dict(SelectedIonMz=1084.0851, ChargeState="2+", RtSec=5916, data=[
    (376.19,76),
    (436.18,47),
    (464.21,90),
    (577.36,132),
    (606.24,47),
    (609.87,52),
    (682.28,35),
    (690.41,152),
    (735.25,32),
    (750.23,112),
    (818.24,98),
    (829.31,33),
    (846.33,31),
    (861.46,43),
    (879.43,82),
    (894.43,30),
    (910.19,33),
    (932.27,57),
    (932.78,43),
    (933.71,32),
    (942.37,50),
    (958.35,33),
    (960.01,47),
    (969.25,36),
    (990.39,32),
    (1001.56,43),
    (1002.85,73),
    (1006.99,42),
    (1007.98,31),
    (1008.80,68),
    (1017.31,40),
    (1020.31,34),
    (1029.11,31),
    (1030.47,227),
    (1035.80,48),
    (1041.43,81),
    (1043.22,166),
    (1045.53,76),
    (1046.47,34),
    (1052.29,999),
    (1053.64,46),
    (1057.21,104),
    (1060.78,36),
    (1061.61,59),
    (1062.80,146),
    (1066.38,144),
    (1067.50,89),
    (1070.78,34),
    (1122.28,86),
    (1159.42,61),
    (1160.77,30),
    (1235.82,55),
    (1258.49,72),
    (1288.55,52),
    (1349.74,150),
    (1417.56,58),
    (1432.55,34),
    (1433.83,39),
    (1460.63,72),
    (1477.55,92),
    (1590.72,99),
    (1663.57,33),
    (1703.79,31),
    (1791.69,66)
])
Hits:
  (tmt)-AYLLQNLNEEGSTEK(tmt) | high, 99%
Molecular formula: C89[13C]8H157N21[15N]2O32
Calculated monoisotopic mass: 2166.1574 Da
Intensity explained: 36%
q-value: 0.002
Protein match: E3 ubiquitin-protein ligase UBR4 (Ubr4, A2AN08)
Protein positions: 1174-1188
Protein's organism: Mus musculus
Observed mass: 2166.156 Da
Order taken from the database: A1-Y2, G11-S12, T13-E14
Fragment annotation: 376.19 -> y1, 436.18 -> a2, 464.21 -> b2, 577.36 -> b3, 606.24 -> y3, 690.41 -> b4, 750.23 -> y5, 818.24 -> b5, 861.46 -> y6-H2O, 879.43 -> y6, 932.27 -> b6, 990.39 -> y7-H2O, 1045.53 -> b7, 1046.47 -> b7+i, 1122.28 -> y8, 1159.42 -> b8, 1288.55 -> b9, 1349.74 -> y10, 1417.56 -> b10, 1460.63 -> y11-NH3, 1477.55 -> y11, 1590.72 -> y12, 1703.79 -> y13, 1791.69 -> b14

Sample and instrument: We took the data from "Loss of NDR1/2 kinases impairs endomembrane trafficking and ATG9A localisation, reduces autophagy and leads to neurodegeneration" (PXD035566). Species of origin: Mus musculus. The proteins underwent trypsin digestion. Run on Orbitrap Eclipse, fragmented with CID. The fragment scans are low resolution (about ±0.5 m/z).